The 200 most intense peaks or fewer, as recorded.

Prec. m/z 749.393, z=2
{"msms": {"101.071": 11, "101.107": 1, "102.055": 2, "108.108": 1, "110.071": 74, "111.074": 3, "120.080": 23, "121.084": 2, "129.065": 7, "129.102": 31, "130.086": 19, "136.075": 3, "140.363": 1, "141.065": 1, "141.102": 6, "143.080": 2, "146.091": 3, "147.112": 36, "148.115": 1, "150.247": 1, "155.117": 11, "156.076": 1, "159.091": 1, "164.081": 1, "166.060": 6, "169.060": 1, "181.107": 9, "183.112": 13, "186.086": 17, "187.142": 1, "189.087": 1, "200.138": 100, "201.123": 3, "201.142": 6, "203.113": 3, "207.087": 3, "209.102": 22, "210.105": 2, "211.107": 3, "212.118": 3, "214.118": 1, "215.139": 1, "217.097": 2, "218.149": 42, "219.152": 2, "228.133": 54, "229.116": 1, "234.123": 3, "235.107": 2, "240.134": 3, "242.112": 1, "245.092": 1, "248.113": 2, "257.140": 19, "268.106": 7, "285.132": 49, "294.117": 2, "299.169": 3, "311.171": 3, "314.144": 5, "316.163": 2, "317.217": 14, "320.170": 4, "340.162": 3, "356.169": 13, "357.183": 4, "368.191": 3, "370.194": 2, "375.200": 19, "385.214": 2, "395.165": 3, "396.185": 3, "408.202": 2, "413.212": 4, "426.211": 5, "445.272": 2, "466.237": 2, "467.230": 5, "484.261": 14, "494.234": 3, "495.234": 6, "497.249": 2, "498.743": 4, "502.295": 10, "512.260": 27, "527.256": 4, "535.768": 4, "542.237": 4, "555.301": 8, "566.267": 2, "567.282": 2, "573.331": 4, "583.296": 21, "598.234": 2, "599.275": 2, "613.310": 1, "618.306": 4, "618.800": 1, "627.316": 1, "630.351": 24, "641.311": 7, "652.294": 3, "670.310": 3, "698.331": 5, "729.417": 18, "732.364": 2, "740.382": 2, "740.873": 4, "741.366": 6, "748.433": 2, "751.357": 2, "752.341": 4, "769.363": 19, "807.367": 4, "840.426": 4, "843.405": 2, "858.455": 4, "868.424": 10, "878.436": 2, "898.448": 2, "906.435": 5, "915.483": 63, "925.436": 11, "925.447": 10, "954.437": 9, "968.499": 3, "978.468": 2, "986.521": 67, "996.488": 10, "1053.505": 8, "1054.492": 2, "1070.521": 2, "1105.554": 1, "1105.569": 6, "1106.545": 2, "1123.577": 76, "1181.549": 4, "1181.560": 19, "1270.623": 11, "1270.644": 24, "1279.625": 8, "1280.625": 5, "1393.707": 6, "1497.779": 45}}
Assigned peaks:
m/z 147.112: y1 +K
m/z 218.149: y2 +A
m/z 317.217: y3 +V
m/z 445.272: y4 +Q
m/z 502.295: y5 +G
m/z 573.331: y6 +A
m/z 630.351: y7 +G
m/z 729.417: y8 +V
m/z 858.455: y9 +E
m/z 915.483: y10 +G
m/z 986.521: y11 +A
m/z 1123.577: y12 +H
m/z 1270.644: y13 +F
m/z 228.133: b2 +NI
m/z 375.200: b3 +F
m/z 512.260: b4 +H
m/z 583.296: b5 +A
m/z 769.363: b7 +GE
m/z 868.424: b8 +V
m/z 925.447: b9 +G
m/z 996.488: b10 +A
m/z 498.743: b10++
m/z 1053.505: b11 +G
m/z 527.256: b11++
m/z 1181.560: b12 +Q
m/z 129.102: y1-H2O
m/z 130.086: y1-NH3
m/z 201.123: y2-NH3
m/z 898.448: y10-NH3
m/z 968.499: y11-H2O
m/z 1105.569: y12-H2O
m/z 1106.545: y12-NH3
m/z 627.316: y13-NH3++
m/z 211.107: b2-NH3
m/z 495.234: b4-NH3
m/z 566.267: b5-NH3
m/z 978.468: b10-H2O
m/z 200.138: a2
m/z 484.261: a4
m/z 555.301: a5
m/z 741.366: a7
m/z 840.426: a8
m/z 740.382: precursor-H2O++
m/z 740.873: precursor-NH3++
m/z 1497.779: precursor
m/z 129.065: int(AG)
m/z 181.107: int(HA-CO)
m/z 186.086: int(GQ)
m/z 209.102: int(HA)
m/z 229.116: int(EV)
m/z 257.140: int(FH-CO)
m/z 285.132: int(FH)
m/z 299.169: int(QVA)
m/z 314.144: int(GAGQ)
m/z 356.169: int(FHA)
m/z 395.165: int(HAGE)
m/z 101.071: imm Q
m/z 101.107: imm K
m/z 102.055: imm E
m/z 110.071: imm H
m/z 120.080: imm F
m/z 111.074: imm H isotope
m/z 121.084: imm F isotope
m/z 148.115: y1 isotope
m/z 201.142: a2 isotope
m/z 210.105: int(HA) isotope
m/z 219.152: y2 isotope
Peptide: NIFHAGEVGAGQVAK, probability 99%
Calculated mass: 1496.7736 Da
Intensity explained: 81%
Bonds covered: 13 of 14
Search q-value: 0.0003
Measured neutral mass: 1496.771 Da
Residues the ladder does not order: N1-I2

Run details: Peptides were generated by digestion with trypsin. What were the spectra measured on? Q Exactive. Multiply charged fragments may be listed at their singly charged m/z, since the data were charge-deconvoluted.